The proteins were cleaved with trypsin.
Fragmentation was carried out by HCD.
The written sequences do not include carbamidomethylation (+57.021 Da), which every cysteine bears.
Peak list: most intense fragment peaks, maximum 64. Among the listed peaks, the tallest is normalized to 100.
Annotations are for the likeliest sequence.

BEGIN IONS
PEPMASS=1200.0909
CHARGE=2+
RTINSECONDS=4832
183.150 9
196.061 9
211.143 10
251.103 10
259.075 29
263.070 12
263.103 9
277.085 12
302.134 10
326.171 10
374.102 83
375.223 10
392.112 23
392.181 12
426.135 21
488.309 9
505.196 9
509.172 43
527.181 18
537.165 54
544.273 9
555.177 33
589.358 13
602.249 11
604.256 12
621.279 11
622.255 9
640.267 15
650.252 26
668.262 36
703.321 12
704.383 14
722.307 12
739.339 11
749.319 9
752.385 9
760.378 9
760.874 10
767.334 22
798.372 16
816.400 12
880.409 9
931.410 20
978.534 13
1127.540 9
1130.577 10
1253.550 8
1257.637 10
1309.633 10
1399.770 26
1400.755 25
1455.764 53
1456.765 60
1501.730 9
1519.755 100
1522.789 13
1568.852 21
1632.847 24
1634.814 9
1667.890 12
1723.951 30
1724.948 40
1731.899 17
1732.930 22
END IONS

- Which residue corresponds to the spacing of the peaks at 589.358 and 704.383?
  The residue mass of aspartate (D) is 115.027, which matches the gap of 115.025.

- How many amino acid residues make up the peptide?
  The peptide is 20 residues long.

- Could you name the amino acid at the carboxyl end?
  K = lysine.

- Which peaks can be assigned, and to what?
  int(LP-CO) 183.150, int(LP) 211.143, b2-H2O 259.075, int(M[+15.9949]D) 263.070, b2 277.085, int(PID) 326.171, b3-H2O 374.102, y3 375.223, b3 392.112, int(DYI) 392.181, int(M[+15.9949]DY) 426.135, y4 488.309, int(IDM[+15.9949]E) 505.196, a4 527.181, b4-H2O 537.165, b4 555.177, y5 589.358, int(PIDM[+15.9949]E) 602.249, a5 640.267, b5-H2O 650.252, b5 668.262, y6 704.383, b6-H2O 749.319, y13^2 760.378, y13^2 iso1 760.874, b6 767.334, b7 880.409, y11 1309.633, y13-CH4SO 1455.764, y13-CH4SO iso1 1456.765, y13-H2O 1501.730, y13 1519.755, y14-CH4SO 1568.852, y14 1632.847, y15 1731.899

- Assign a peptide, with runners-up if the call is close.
  EM[+15.9949]DYIVLPIDM[+15.9949]ETIDTLVEK
Assignment confidence: 0.99
Could also be: none